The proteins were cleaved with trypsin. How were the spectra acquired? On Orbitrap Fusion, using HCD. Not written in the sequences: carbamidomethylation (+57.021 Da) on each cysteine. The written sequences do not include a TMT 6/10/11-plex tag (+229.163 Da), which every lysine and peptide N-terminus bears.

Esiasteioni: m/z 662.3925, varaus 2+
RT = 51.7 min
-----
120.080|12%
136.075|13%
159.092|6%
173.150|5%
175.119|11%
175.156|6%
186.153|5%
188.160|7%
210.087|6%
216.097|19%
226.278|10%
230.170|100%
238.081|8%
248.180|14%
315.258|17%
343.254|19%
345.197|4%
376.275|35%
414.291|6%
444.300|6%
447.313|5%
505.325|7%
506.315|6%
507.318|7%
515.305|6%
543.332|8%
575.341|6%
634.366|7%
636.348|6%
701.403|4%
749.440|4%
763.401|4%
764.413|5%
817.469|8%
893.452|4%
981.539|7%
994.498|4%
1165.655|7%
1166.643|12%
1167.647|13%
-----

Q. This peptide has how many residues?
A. The peptide is 7 residues long.

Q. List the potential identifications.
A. ITMLEMK (prob. 99%)

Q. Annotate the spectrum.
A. tag ion = 230.17, a1 = 315.26, b1 = 343.25, y1 = 376.28, b2 = 444.30, y2 = 507.32, b3 = 575.34, y4 = 749.44, b5 = 817.47, y6 = 981.54

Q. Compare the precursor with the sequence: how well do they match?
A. With a calculated m/z of 662.3927, the error comes to -0.2 ppm.

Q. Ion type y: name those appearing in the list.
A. y1, y2, y4 and y6.

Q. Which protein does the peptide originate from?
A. Centrosomal protein of 290 kDa (CEP290, O15078), residues 1059 to 1065.

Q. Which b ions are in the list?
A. b1, b2, b3 and b5.